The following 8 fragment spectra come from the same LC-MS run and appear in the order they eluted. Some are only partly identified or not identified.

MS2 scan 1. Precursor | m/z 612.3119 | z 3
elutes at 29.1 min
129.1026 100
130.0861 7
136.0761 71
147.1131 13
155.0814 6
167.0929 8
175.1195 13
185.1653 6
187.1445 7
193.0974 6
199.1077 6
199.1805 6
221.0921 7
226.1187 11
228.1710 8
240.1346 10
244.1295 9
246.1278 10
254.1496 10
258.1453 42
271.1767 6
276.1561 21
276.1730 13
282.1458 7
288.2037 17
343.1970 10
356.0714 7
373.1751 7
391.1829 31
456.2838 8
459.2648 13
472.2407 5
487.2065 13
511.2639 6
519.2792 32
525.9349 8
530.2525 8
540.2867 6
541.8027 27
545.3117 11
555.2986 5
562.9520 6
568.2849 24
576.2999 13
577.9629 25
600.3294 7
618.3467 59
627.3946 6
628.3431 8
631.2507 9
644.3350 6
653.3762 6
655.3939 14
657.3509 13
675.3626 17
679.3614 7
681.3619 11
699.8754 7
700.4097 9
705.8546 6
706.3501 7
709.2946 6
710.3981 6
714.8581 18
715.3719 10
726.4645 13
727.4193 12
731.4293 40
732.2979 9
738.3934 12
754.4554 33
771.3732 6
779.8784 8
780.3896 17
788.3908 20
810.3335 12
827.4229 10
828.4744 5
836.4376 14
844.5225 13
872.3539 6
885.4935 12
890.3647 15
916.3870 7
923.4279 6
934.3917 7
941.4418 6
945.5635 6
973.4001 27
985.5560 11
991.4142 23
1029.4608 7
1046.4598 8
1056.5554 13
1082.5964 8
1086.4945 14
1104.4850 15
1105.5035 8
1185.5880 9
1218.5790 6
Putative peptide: YGTDH[Carbamidomethyl]TSATLIVKDEK
Estimated confidence: 0.65
Other possibilities: [Carbamidomethyl]-YGTDHTSATLIVKDEK (confidence 0.10)
The doubt is over which residue is modified.
Fragment matches, assuming the first: [(147.1131, "y1"), (276.1561, "y2"), (391.1829, "y3"), (519.2792, "y4"), (618.3467, "y5"), (731.4293, "y6"), (844.5225, "y7"), (945.5635, "y8"), (836.4376, "y15 2+"), (221.0921, "b2"), (631.2507, "b5"), (732.2979, "b6"), (890.3647, "b8"), (991.4142, "b9"), (780.3896, "b14 2+"), (129.1026, "y1-H2O"), (130.0861, "y1-NH3"), (258.1453, "y2-H2O"), (373.1751, "y3-H2O"), (827.4229, "y15-H2O 2+"), (872.3539, "b8-H2O"), (973.4001, "b9-H2O"), (487.2065, "b9-H2O 2+"), (1086.4945, "b10-H2O"), (193.0974, "a2"), (228.1710, "internal VK"), (244.1295, "internal KD"), (343.1970, "internal VKD"), (456.2838, "internal IVKD"), (472.2407, "internal VKDE"), (136.0761, "imm(Y)")]

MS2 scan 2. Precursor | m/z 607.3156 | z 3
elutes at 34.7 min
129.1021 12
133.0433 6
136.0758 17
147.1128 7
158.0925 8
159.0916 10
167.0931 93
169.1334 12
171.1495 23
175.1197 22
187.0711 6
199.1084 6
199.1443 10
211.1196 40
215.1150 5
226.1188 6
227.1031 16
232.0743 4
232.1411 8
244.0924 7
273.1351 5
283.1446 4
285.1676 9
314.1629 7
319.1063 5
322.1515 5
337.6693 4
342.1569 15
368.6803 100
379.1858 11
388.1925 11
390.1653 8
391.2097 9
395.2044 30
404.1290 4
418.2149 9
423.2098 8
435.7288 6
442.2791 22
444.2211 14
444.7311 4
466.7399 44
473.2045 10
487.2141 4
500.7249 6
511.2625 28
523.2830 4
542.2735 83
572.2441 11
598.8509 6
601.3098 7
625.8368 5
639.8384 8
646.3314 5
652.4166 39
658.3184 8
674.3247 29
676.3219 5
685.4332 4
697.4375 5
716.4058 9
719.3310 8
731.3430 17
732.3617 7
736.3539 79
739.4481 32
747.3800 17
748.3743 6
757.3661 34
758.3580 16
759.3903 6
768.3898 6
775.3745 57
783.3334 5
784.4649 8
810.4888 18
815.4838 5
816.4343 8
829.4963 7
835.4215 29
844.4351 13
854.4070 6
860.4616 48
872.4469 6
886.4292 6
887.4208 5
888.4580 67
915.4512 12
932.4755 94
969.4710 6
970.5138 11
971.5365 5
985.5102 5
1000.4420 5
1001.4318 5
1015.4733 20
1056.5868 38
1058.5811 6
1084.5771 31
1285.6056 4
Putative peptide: KDLFIEADLM[Carbamidomethyl]SPLDR
Estimated confidence: 0.30
Other possibilities: KDLFIEADLMSPLD[Carbamidomethyl]R (confidence 0.05)
The doubt is over which residue is modified.
Fragment matches, assuming the first: [(175.1197, "y1"), (775.3745, "y6"), (388.1925, "y6 2+"), (888.4580, "y7"), (444.7311, "y7 2+"), (732.3617, "y12 2+"), (932.4755, "b8"), (466.7399, "b8 2+"), (523.2830, "b9 2+"), (158.0925, "y1-NH3"), (757.3661, "y6-H2O"), (758.3580, "y6-NH3"), (379.1858, "y6-H2O 2+"), (435.7288, "y7-H2O 2+"), (226.1188, "b2-H2O"), (227.1031, "b2-NH3"), (915.4512, "b8-NH3"), (601.3098, "p-H2O 3+")]

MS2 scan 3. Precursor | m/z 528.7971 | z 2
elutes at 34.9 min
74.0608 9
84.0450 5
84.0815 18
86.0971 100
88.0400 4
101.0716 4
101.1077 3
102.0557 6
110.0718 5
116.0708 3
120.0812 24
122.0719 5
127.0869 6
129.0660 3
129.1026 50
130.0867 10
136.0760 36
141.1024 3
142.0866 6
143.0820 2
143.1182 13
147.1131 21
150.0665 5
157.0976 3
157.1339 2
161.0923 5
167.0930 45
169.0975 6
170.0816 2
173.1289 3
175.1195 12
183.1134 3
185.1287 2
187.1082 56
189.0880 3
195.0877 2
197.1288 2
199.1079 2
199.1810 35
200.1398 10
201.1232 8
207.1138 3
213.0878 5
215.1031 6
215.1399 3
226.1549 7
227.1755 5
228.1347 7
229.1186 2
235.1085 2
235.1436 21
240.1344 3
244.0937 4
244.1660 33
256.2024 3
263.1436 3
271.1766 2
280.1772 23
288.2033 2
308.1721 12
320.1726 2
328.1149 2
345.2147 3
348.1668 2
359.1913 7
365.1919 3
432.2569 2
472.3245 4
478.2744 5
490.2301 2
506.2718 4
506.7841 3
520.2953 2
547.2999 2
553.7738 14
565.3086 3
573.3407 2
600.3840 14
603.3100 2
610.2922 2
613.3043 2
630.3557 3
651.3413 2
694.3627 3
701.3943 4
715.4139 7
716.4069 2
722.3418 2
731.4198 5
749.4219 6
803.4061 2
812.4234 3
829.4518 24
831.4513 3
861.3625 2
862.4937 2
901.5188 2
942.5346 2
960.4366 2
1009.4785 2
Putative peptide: [Carbamidomethyl]-HIGISFTPK
Estimated confidence: 0.70
Other possibilities: H[Carbamidomethyl]IGISFTPK (confidence 0.15)
The doubt is over which residue is modified.
Fragment matches, assuming the first: [(147.1131, "y1"), (244.1660, "y2"), (345.2147, "y3"), (749.4219, "y7"), (862.4937, "y8"), (195.0877, "b1"), (308.1721, "b2"), (365.1919, "b3"), (478.2744, "b4"), (565.3086, "b5"), (129.1026, "y1-H2O"), (130.0867, "y1-NH3"), (226.1549, "y2-H2O"), (731.4198, "y7-H2O"), (547.2999, "b5-H2O"), (694.3627, "b6-H2O"), (167.0930, "a1"), (280.1772, "a2"), (74.0608, "imm(T)"), (84.0815, "imm(K-NH3)"), (86.0971, "imm(L/I)"), (101.1077, "imm(K)"), (110.0718, "imm(H)"), (120.0812, "imm(F)")]

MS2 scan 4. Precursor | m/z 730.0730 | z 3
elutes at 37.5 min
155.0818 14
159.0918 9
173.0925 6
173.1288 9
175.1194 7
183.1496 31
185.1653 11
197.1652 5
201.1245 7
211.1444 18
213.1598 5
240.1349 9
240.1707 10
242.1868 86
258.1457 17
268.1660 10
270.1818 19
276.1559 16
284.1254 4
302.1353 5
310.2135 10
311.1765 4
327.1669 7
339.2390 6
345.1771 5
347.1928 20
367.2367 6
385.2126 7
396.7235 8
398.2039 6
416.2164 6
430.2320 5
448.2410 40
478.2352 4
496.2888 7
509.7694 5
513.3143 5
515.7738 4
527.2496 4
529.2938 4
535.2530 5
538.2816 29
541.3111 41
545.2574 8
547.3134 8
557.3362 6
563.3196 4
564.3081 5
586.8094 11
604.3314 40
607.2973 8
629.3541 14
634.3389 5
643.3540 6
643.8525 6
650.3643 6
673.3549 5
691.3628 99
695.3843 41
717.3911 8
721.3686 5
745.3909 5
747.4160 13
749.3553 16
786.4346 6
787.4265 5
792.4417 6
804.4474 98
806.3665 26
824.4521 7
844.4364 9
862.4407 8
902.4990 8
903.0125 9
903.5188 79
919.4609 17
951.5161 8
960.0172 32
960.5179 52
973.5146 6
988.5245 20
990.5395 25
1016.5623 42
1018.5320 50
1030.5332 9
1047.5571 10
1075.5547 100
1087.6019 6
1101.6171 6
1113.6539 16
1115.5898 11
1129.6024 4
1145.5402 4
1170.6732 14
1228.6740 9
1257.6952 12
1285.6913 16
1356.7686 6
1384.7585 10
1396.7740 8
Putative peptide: [Carbamidomethyl]-VLDRPGPPEGPIVISGVTAEK
Estimated confidence: 0.55
Fragment matches: [(276.1559, "y2"), (347.1928, "y3"), (448.2410, "y4"), (547.3134, "y5"), (604.3314, "y6"), (691.3628, "y7"), (804.4474, "y8"), (903.5188, "y9"), (1113.6539, "y11"), (557.3362, "y11 2+"), (1170.6732, "y12"), (650.3643, "y13 2+"), (1396.7740, "y14"), (747.4160, "y15 2+"), (824.4521, "y17 2+"), (902.4990, "y18 2+"), (960.0172, "y19 2+"), (1016.5623, "y20 2+"), (270.1818, "b2"), (385.2126, "b3"), (541.3111, "b4"), (695.3843, "b6"), (792.4417, "b7"), (396.7235, "b7 2+"), (1018.5320, "b9"), (509.7694, "b9 2+"), (1075.5547, "b10"), (538.2816, "b10 2+"), (586.8094, "b11 2+"), (1285.6913, "b12"), (643.3540, "b12 2+"), (1384.7585, "b13"), (258.1457, "y2-H2O"), (430.2320, "y4-H2O"), (529.2938, "y5-H2O"), (673.3549, "y7-H2O"), (786.4346, "y8-H2O"), (787.4265, "y8-NH3"), (634.3389, "b12-H2O 2+"), (242.1868, "a2"), (513.3143, "a4"), (990.5395, "a9"), (1047.5571, "a10"), (1257.6952, "a12"), (1356.7686, "a13"), (155.0818, "internal PG"), (173.0925, "internal TA"), (173.1288, "internal IS-CO"), (183.1496, "internal PI-CO"), (185.1653, "internal IV-CO"), (201.1245, "internal IS"), (211.1444, "internal PI"), (213.1598, "internal IV"), (268.1660, "internal GPI"), (284.1254, "internal PEG"), (302.1353, "internal TAE"), (310.2135, "internal PIV"), (345.1771, "internal SGVT"), (367.2367, "internal GPIV"), (535.2530, "internal PGPPEG"), (643.8525, "b12 2+ iso1"), (960.5179, "y19 2+ iso1")]

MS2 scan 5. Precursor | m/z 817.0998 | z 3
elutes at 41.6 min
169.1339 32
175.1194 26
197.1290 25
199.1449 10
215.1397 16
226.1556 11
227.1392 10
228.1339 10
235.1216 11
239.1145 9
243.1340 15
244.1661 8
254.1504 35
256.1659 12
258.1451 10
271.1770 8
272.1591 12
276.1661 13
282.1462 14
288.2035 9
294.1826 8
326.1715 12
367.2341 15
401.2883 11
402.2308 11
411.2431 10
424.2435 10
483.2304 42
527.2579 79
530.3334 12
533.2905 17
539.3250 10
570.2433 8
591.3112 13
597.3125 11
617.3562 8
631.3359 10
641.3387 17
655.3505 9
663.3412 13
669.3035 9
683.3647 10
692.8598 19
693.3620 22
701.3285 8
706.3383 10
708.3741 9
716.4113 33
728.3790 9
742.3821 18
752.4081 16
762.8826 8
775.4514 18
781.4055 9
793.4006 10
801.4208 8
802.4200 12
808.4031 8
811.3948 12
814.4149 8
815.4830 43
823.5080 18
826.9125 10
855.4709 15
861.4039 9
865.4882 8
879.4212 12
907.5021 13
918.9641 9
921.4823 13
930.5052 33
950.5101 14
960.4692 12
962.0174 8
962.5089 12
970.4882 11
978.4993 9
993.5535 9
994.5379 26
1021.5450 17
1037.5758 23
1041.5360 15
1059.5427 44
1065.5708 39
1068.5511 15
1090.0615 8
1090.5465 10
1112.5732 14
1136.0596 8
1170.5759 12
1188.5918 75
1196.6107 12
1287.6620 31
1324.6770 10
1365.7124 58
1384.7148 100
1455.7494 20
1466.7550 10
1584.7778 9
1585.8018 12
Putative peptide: [Carbamidomethyl]-TPRDPKLEAPVEEDVWEILR
Estimated confidence: 0.70
Fragment matches: [(175.1194, "y1"), (288.2035, "y2"), (401.2883, "y3"), (530.3334, "y4"), (716.4113, "y5"), (815.4830, "y6"), (930.5052, "y7"), (1059.5427, "y8"), (1188.5918, "y9"), (1287.6620, "y10"), (1384.7148, "y11"), (692.8598, "y11 2+"), (1455.7494, "y12"), (728.3790, "y12 2+"), (962.0174, "y16 2+"), (527.2579, "b4"), (752.4081, "b6"), (865.4882, "b7"), (994.5379, "b8"), (1065.5708, "b9"), (533.2905, "b9 2+"), (271.1770, "y2-NH3"), (1041.5360, "y8-H2O"), (1170.5759, "y9-H2O"), (424.2435, "b7-H2O 2+"), (228.1339, "a2"), (1037.5758, "a9"), (169.1339, "internal PV-CO"), (197.1290, "internal PV"), (215.1397, "internal LE-CO"), (226.1556, "internal PK"), (243.1340, "internal LE"), (326.1715, "internal PVE"), (570.2433, "internal PVEED"), (693.3620, "y11 2+ iso1")]

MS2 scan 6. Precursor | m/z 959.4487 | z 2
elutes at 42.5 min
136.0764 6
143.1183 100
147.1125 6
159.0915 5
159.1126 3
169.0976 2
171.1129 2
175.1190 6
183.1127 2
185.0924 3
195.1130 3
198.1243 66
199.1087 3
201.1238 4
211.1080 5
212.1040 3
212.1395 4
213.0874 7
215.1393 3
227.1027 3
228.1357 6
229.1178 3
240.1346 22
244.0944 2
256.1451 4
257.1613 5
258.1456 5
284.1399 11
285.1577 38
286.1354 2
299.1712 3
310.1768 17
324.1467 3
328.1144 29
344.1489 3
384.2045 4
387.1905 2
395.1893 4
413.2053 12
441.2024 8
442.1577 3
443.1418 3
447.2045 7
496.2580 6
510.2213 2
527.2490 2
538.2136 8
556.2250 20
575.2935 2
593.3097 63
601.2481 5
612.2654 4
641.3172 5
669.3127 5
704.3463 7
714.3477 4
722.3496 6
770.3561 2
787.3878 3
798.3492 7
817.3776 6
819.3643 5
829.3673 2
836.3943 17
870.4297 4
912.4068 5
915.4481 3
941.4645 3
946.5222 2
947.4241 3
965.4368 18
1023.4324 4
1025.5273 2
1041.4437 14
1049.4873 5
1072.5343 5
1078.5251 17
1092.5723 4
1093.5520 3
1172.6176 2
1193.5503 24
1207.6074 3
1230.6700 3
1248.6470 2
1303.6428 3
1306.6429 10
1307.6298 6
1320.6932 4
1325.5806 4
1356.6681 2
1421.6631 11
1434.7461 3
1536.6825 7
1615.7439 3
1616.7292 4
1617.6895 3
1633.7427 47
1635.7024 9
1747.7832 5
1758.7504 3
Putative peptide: [Carbamidomethyl]-INPDDIDLENEPWYK
Estimated confidence: 0.85
Calculated monoisotopic mass: 1916.8792 Da | Order taken from the database: none
Fragment matches: [(147.1125, "y1"), (310.1768, "y2"), (496.2580, "y3"), (593.3097, "y4"), (722.3496, "y5"), (836.3943, "y6"), (965.4368, "y7"), (1078.5251, "y8"), (1193.5503, "y9"), (1306.6429, "y10"), (1421.6631, "y11"), (1536.6825, "y12"), (1633.7427, "y13"), (817.3776, "y13 2+"), (1747.7832, "y14"), (171.1129, "b1"), (285.1577, "b2"), (612.2654, "b5"), (1325.5806, "b11"), (704.3463, "y5-H2O"), (819.3643, "y6-NH3"), (947.4241, "y7-H2O"), (1615.7439, "y13-H2O"), (1616.7292, "y13-NH3"), (143.1183, "a1"), (257.1613, "a2"), (185.0924, "internal PD-CO"), (199.1087, "internal EP-CO"), (201.1238, "internal DI-CO"), (212.1040, "internal NP"), (213.0874, "internal PD"), (227.1027, "internal EP"), (229.1178, "internal DI"), (244.0944, "internal EN"), (256.1451, "internal PW-CO"), (284.1399, "internal PW"), (328.1144, "internal PDD"), (344.1489, "internal DDI"), (441.2024, "internal PDDI"), (442.1577, "internal NPDD"), (447.2045, "internal PWY"), (556.2250, "internal PDDID"), (669.3127, "internal PDDIDL"), (136.0764, "imm(Y)"), (159.0915, "imm(W)")]

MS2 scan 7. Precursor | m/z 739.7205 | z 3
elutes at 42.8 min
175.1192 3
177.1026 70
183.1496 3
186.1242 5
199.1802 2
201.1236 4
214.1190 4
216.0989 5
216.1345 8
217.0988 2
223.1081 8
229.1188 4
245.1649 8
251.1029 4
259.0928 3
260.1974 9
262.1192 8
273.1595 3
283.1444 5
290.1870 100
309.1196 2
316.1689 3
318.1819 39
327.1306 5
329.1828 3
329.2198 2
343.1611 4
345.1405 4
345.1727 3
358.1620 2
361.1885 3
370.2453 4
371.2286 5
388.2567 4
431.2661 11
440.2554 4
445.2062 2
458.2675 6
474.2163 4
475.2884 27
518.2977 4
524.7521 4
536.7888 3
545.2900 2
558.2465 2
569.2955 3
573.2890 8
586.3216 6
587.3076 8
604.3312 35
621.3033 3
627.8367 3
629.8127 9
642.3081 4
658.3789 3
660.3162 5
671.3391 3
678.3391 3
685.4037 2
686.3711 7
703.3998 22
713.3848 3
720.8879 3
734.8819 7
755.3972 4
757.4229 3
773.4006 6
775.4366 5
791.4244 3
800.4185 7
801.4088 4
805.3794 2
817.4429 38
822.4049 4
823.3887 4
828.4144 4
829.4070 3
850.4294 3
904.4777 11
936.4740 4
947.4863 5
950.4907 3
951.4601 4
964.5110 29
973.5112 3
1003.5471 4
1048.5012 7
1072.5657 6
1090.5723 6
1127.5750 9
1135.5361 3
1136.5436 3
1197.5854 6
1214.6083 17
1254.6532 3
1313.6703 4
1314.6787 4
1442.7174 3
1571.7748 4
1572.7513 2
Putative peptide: [Carbamidomethyl]-FLISKEEVSYFNVESQLK
Estimated confidence: 0.70
Fragment matches: [(260.1974, "y2"), (388.2567, "y3"), (475.2884, "y4"), (604.3312, "y5"), (703.3998, "y6"), (817.4429, "y7"), (964.5110, "y8"), (1127.5750, "y9"), (1214.6083, "y10"), (1313.6703, "y11"), (1442.7174, "y12"), (1571.7748, "y13"), (850.4294, "y14 2+"), (950.4907, "y16 2+"), (318.1819, "b2"), (431.2661, "b3"), (518.2977, "b4"), (775.4366, "b6"), (904.4777, "b7"), (1003.5471, "b8"), (1090.5723, "b9"), (370.2453, "y3-H2O"), (371.2286, "y3-NH3"), (586.3216, "y5-H2O"), (587.3076, "y5-NH3"), (686.3711, "y6-NH3"), (800.4185, "y7-NH3"), (947.4863, "y8-NH3"), (1197.5854, "y10-NH3"), (757.4229, "b6-H2O"), (1072.5657, "b9-H2O"), (536.7888, "b9-H2O 2+"), (177.1026, "a1"), (290.1870, "a2"), (186.1242, "internal NV-CO"), (201.1236, "internal IS"), (214.1190, "internal NV"), (216.0989, "internal SQ"), (216.1345, "internal SK"), (223.1081, "internal SY-CO"), (229.1188, "internal EV"), (251.1029, "internal SY"), (259.0928, "internal EE"), (262.1192, "internal FN"), (327.1306, "internal ESQ-H2O"), (329.1828, "internal SQL"), (329.2198, "internal ISK"), (343.1611, "internal NVE"), (345.1405, "internal ESQ"), (358.1620, "internal EEV"), (361.1885, "internal FNV"), (1314.6787, "y11 iso1")]

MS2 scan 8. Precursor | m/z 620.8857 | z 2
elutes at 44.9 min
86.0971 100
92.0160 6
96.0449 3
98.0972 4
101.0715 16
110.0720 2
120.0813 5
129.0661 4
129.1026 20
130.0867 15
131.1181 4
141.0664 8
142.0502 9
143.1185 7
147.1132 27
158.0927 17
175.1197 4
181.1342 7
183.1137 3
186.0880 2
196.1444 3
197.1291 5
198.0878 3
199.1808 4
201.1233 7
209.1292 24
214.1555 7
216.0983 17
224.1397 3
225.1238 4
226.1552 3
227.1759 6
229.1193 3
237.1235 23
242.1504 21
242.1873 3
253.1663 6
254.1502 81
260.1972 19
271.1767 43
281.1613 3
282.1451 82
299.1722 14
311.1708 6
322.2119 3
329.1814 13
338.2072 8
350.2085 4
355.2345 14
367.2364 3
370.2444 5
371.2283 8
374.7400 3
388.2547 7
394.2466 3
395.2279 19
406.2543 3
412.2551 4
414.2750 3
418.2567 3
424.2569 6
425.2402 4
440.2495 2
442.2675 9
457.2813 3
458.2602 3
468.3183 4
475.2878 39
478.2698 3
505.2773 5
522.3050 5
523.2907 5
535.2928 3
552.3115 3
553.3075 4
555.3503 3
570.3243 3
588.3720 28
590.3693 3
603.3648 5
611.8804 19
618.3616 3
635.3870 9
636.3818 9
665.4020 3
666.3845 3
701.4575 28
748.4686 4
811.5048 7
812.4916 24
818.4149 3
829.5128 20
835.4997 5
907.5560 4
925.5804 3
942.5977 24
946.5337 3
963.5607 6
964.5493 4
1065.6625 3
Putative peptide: no confident match

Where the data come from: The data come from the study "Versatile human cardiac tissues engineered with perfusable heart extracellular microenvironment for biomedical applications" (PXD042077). Sample species: Sus scrofa domesticus. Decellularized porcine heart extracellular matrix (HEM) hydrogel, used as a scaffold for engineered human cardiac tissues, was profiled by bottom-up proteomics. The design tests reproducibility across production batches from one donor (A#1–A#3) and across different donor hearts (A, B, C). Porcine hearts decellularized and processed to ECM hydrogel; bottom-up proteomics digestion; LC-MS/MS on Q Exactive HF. Experimental condition: material: decellularized heart extracellular matrix hydrogel. Protease: trypsin. Run on Q Exactive HF, fragmented with HCD.